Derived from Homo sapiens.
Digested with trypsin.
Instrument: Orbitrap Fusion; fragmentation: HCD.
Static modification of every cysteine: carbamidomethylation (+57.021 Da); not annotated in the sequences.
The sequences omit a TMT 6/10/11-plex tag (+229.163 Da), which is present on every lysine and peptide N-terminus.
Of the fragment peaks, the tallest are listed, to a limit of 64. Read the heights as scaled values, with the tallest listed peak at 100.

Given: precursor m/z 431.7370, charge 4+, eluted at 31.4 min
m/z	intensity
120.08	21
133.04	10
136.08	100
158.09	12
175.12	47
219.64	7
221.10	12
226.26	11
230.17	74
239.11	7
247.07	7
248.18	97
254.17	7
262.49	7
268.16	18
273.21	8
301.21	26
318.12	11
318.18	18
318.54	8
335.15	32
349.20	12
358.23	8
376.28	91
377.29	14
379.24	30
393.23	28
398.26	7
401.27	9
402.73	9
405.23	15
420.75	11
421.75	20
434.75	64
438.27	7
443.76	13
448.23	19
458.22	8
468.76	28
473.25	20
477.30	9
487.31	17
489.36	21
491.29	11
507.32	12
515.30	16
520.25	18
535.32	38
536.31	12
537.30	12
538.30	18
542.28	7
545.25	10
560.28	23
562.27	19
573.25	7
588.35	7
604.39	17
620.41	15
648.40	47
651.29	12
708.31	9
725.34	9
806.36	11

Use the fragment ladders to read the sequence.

Converting the precursor at m/z 431.7370 (4+) to neutral mass gives 1722.919 Da.

y-ion series, C-terminus onward, starting at 19.018 (water plus a proton):
y1 175.12: +156.10 = R
y2 335.15: +160.03 = C(+57.02)
y3 448.23: +113.08 = L/I
y4 562.27: +114.04 = N
y5 725.34: +163.07 = Y
What is left from the last y ion to MH+: 998.59 = a gap (residues unknown)

We read the b series from the N-terminus, starting from a proton (1.007):
b1 301.21: +300.20 = A with the terminal +229.16
b2 398.26: +97.05 = P
b3 535.32: +137.06 = H
b4 648.40: +113.08 = L/I

Joining the ladders at b 648.40 and y 725.34: 351.19 = a gap (residues unknown)

That gives APHL{351.19}YNLCR; these steps do not settle the rest. Any L could be I.

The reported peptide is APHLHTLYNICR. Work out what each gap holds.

HTL weighs 351.191, for the gap of 351.19.
Whole peptide: calculated 1722.919 Da, measured 1722.919.

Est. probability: 99%
Peaks accounted for: 175.12 -> y1+, 335.15 -> y2+, 448.23 -> y3+, 562.27 -> y4+, 725.34 -> y5+, 301.21 -> b1+, 398.26 -> b2+, 535.32 -> b3+, 268.16 -> b3++, 648.40 -> b4+, 393.23 -> b5++, 262.49 -> b5+++, 443.76 -> b6++, 158.09 -> y1-NH3+, 318.12 -> y2-NH3+, 545.25 -> y4-NH3+, 708.31 -> y5-NH3+, 434.75 -> b6-H2O++, 491.29 -> b7-H2O++, 273.21 -> a1+, 620.41 -> a4+, 221.10 -> HT-H2O internal, 239.11 -> HT internal, 133.04 -> Imm-C(cam), 136.08 -> Imm-Y, 230.17 -> whole tag